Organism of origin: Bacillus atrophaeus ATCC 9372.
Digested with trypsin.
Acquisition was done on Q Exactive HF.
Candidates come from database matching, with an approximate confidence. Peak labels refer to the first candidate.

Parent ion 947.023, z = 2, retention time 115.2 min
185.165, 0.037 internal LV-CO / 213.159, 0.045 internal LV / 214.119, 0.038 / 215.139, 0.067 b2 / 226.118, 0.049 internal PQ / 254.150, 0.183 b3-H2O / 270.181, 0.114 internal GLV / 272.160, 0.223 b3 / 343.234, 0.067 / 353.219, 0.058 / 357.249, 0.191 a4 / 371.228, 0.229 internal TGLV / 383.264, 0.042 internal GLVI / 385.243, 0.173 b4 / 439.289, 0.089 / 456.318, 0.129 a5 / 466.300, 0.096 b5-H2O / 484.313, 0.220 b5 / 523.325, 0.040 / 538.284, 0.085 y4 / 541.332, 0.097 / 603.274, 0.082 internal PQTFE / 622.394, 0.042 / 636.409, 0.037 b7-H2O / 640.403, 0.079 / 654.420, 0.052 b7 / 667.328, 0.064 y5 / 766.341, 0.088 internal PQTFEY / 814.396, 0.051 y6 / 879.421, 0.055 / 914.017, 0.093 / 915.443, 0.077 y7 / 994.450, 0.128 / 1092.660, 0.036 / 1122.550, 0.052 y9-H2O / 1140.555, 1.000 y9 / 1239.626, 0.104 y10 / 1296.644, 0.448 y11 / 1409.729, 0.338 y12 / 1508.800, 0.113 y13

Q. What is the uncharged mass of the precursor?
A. By the relation M = (m/z − 1.00728) × 2, M is 1892.031 Da.

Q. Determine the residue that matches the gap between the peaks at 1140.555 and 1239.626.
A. Gap of 99.071 observed, consistent with residue mass 99.068 for valine (V).

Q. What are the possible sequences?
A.
1. LTGLVIGVPQTFEYLDK 0.99

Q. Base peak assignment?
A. That peak, m/z 1140.555, is y9: the last 9 residues (PQTFEYLDK), charge 1+.

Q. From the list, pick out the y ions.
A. y4, y5, y6, y7, y9, y10, y11, y12 and y13.

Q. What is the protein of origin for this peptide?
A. TepA (BATR1942_06200, A0ABM5LWH2), residues 151 to 167.

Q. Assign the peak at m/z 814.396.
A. Ion y6 is the peak at m/z 814.396: the last 6 residues (FEYLDK), charge 1+.